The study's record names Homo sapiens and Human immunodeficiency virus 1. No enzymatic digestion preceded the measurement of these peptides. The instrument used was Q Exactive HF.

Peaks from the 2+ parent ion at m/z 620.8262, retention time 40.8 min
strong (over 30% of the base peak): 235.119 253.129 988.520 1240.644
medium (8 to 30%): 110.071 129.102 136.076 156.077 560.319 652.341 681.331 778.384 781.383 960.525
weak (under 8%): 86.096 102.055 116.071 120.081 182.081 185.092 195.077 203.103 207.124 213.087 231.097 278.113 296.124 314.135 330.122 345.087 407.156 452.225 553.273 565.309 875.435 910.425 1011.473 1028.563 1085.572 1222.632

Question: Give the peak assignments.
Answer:
* 86.096 = immonium L/I
* 110.071 = immonium H
* 156.077 = y1
* 185.092 = a2
* 195.077 = b2-H2O
* 213.087 = b2
* 235.119 = y2-H2O
* 253.129 = y2
* 553.273 = b5
* 560.319 = y5
* 565.309 = y10++
* 681.331 = b6
* 778.384 = b7
* 875.435 = b8
* 960.525 = a9
* 988.520 = b9
* 1028.563 = y9
* 1085.572 = b10
* 1240.644 = prec

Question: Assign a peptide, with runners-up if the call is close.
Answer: (-17.03)-QTPSRQPPLPH
ID confidence: 0.99
Competing matches: -
Likely interfering peptide: ETTEESLRNY, 2+, precursor 621.29. Ions: y1 182.081, b2 231.097, y2 296.124, y3 452.225, y5 652.341, y6 781.383, y7 910.425, y8 1011.473